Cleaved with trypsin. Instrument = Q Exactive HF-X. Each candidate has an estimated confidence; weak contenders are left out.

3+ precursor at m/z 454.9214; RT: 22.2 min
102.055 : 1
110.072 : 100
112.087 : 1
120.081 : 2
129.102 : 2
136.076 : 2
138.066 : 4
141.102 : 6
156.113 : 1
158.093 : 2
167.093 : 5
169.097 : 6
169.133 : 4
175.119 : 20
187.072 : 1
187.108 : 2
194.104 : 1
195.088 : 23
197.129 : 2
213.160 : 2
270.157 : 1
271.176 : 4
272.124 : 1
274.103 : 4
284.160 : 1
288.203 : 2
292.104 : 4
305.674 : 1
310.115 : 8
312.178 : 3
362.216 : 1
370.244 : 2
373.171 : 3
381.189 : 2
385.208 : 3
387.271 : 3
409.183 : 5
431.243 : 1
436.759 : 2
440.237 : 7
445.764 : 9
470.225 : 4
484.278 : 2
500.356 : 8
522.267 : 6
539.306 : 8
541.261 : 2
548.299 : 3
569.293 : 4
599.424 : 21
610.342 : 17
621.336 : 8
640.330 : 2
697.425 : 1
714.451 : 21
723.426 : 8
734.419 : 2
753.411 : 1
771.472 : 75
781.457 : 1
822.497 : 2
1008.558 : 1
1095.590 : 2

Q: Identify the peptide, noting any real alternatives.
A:
1. APVSGEVIAVQHR	very strong, 99%

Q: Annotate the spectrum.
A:
m/z 102.06: immonium E
m/z 110.07: immonium H
m/z 112.09: immonium R-NH3
m/z 141.10: a2
m/z 158.09: y1-NH3
m/z 169.10: b2
m/z 169.13: int. PV-CO
m/z 175.12: y1
m/z 187.07: int. GE
m/z 187.11: int. VS
m/z 197.13: int. PV
m/z 213.16: int. VI
m/z 270.16: y4^2+
m/z 274.10: int. SGE
m/z 284.16: int. PVS
m/z 305.67: y5^2+
m/z 312.18: y2
m/z 362.22: y6^2+
m/z 373.17: int. VSGE
m/z 431.24: y12^3+
m/z 440.24: y3
m/z 470.23: int. PVSGE
m/z 539.31: y4
m/z 541.26: b6
m/z 548.30: y10^2+
m/z 569.29: int. PVSGEV
m/z 610.34: y5
m/z 640.33: b7
m/z 723.43: y6
m/z 753.41: b8
m/z 822.50: y7
m/z 1008.56: y9
m/z 1095.59: y10